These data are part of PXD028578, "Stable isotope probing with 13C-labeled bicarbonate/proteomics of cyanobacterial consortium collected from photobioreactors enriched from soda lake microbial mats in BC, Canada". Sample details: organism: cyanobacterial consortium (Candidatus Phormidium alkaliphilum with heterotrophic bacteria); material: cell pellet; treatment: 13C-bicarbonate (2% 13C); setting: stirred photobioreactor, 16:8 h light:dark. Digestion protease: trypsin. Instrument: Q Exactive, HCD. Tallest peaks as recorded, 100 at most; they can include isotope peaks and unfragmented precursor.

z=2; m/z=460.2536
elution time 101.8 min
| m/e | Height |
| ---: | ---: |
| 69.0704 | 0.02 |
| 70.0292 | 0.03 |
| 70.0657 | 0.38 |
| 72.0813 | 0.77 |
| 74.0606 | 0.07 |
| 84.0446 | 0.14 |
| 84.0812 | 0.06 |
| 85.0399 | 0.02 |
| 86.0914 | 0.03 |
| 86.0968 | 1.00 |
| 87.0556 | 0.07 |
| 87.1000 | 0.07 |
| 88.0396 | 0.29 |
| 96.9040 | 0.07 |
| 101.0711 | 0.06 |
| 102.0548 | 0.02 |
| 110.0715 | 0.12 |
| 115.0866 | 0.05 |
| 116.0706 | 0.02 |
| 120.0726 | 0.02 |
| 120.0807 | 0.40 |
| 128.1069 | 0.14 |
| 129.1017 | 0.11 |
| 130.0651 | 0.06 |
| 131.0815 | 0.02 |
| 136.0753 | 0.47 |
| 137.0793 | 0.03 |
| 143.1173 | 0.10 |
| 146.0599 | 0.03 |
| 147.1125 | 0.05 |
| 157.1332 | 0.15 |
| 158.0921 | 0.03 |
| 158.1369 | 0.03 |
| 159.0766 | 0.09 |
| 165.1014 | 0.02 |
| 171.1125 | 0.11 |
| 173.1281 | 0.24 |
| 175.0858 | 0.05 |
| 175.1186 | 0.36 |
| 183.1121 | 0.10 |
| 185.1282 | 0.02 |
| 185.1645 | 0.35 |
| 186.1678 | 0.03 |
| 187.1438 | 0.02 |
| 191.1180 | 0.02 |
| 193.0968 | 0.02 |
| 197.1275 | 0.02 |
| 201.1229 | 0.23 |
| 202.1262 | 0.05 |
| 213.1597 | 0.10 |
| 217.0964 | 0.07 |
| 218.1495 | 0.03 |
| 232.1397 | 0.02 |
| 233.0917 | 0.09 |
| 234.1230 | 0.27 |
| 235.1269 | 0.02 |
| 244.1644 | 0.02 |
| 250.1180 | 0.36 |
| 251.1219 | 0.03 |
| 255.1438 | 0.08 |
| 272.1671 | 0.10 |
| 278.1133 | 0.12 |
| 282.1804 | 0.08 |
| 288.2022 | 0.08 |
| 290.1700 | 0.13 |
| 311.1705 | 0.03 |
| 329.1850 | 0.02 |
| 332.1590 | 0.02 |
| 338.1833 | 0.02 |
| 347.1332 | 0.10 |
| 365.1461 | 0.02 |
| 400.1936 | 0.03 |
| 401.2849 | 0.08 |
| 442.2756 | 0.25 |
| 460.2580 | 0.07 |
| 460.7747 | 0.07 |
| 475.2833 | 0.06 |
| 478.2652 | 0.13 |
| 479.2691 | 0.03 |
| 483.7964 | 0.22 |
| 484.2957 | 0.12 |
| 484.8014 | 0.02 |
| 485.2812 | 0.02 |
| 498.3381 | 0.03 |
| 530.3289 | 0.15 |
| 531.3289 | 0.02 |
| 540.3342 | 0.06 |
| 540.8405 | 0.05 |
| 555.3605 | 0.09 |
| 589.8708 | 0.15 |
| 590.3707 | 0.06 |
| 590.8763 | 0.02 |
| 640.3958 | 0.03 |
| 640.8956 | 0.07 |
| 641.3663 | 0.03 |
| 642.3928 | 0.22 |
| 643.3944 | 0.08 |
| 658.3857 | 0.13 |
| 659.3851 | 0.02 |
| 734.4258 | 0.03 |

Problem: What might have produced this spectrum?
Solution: NYSLGLPR (good, 95%)

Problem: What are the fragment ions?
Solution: {"70.0657": "Imm-P", "86.0968": "Imm-L/I", "87.0556": "a1", "87.1000": "Imm-L/I+i", "136.0753": "Imm-Y", "137.0793": "Imm-Y+i", "158.0921": "y1-NH3", "175.1186": "y1", "250.1180": "a2", "251.1219": "a2+i", "255.1438": "y2-NH3", "278.1133": "b2", "347.1332": "b3-H2O", "365.1461": "b3", "442.2756": "y4", "555.3605": "y5", "642.3928": "y6", "643.3944": "y6+i"}

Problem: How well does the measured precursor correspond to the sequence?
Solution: With a calculated m/z of 460.2534, the error comes to +0.4 ppm.

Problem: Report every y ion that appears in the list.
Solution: y1, y4, y5 and y6.

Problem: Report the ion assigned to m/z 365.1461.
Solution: The ion observed at m/z 365.1461 is b3. It represents the first 3 residues (NYS), charge 1+.